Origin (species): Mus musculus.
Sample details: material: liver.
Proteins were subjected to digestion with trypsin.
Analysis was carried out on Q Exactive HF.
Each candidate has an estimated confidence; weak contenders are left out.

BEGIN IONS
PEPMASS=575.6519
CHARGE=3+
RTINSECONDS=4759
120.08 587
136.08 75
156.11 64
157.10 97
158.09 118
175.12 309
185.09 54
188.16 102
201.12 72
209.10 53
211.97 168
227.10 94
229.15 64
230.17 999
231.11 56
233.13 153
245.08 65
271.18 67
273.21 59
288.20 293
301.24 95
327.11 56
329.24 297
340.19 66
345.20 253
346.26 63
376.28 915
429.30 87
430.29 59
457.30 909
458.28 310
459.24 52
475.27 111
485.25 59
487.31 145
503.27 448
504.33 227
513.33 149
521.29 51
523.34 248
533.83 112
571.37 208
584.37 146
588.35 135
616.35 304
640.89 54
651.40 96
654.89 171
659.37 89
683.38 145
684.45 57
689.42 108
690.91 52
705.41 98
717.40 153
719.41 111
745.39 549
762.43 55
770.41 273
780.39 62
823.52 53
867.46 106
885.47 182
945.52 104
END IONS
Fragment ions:
ion	m/z
y1+	376.28
y2+	523.34
y3+	683.38
y4+	770.41
y5+	867.46
b1+	345.20
b3+	503.27
b4+	616.35
b5+	745.39
b3-H2O+	485.25
a3+	475.27
a4+	588.35
a5+	717.40
EIP internal	340.19
imm(F)	120.08
cleaved tag	230.17
ID: [TMT6plex]-DGTIEIPSC[Carbamidomethyl]FK[TMT6plex]
Estimated probability: 90%
PTMs: a TMT 6/10/11-plex tag on the N-terminus, carbamidomethylation on C9 and a TMT 6/10/11-plex tag on K11 | Chemical formula: C71[13C]8H127N15[15N]2O23S | Intensity explained: 46% | Bonds covered: 9 of 10 | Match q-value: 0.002
Further peaks fit a co-eluting peptide: [TMT6plex]-DILLRPELEELR [z=3] - y1+ 175.12, y2+ 288.20, b2+ 458.28, b3+ 571.37, y5+ 659.37, b4+ 684.45, y7+ 885.47